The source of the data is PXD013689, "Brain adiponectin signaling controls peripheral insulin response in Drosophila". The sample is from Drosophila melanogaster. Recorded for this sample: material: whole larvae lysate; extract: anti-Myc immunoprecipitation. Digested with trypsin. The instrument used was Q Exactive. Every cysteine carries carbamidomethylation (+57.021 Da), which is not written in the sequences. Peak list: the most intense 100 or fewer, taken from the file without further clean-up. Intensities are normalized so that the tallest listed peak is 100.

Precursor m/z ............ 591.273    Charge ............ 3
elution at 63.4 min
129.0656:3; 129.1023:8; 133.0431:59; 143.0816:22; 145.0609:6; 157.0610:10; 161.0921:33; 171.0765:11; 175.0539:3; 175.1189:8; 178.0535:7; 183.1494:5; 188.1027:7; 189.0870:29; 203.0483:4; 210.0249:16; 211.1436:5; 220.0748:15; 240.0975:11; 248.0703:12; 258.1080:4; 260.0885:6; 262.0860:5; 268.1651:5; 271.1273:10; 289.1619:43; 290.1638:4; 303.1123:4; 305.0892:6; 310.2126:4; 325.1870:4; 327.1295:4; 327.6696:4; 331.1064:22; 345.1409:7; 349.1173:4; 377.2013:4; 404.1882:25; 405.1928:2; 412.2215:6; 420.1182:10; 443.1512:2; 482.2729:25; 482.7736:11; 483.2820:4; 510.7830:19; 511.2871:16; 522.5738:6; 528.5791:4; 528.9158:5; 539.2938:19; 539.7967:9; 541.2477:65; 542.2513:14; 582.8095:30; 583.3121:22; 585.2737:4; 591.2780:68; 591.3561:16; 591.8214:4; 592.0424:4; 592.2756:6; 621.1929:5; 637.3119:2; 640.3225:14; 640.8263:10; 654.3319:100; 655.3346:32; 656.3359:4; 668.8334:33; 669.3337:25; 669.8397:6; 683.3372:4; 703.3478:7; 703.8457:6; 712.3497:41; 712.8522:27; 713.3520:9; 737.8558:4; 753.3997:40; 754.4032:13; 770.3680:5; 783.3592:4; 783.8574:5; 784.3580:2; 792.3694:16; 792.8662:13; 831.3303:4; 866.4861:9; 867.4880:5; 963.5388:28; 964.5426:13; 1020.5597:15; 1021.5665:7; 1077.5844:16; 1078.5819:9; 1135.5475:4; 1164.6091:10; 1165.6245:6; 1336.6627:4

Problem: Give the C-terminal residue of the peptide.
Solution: Arginine, symbol R.

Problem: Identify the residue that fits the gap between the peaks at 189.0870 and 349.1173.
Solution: Between the peaks lies a gap of 160.0303, matching cysteine (C) with carbamidomethylation, for which the residue mass is 160.0306.

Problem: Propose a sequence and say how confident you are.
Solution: STCSGDSGGPLVLHDGGR (secure)

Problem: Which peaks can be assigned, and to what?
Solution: y(1) 175.1189 | y(3) 289.1619 | y(4) 404.1882 | y(5) 541.2477 | y(5)++ 271.1273 | y(6) 654.3319 | y(6)++ 327.6696 | y(7) 753.3997 | y(7)++ 377.2013 | y(8) 866.4861 | y(9) 963.5388 | y(9)++ 482.2729 | y(10) 1020.5597 | y(10)++ 510.7830 | y(11) 1077.5844 | y(11)++ 539.2938 | y(12) 1164.6091 | y(12)++ 582.8095 | y(13)++ 640.3225 | y(14) 1336.6627 | y(14)++ 668.8334 | y(15)++ 712.3497 | y(16)++ 792.3694 | y(16)+++ 528.5791 | b(2) 189.0870 | b(3) 349.1173 | y(15)-H2O++ 703.3478 | y(16)-H2O++ 783.3592 | y(16)-NH3++ 783.8574 | b(2)-H2O 171.0765 | b(3)-H2O 331.1064 | a(2) 161.0921 | precursor-H2O+++ 585.2737 | internal SG 145.0609 | internal PL-CO 183.1494 | internal PL 211.1436 | internal CS-CO 220.0748 | internal CS 248.0703 | internal SGD 260.0885 | internal TC 262.0860 | internal GPL 268.1651 | internal CSG 305.0892 | internal PLV 310.2126 | internal GGPL 325.1870 | internal CSGD 420.1182 | imm(C(cam)) 133.0431 | y(3) M+1 290.1638 | y(4) M+1 405.1928 | y(9)++ M+1 482.7736 | y(10)++ M+1 511.2871 | y(16)+++ M+1 528.9158 | y(11)++ M+1 539.7967 | y(5) M+1 542.2513 | y(12)++ M+1 583.3121 | y(13)++ M+1 640.8263 | y(6) M+1 655.3346 | y(6) M+2 656.3359 | y(14)++ M+1 669.3337 | y(14)++ M+2 669.8397 | y(15)-H2O++ M+1 703.8457 | y(15)++ M+1 712.8522 | y(15)++ M+2 713.3520 | y(7) M+1 754.4032 | y(16)-NH3++ M+1 784.3580 | y(16)++ M+1 792.8662 | y(8) M+1 867.4880 | y(9) M+1 964.5426 | y(10) M+1 1021.5665 | y(11) M+1 1078.5819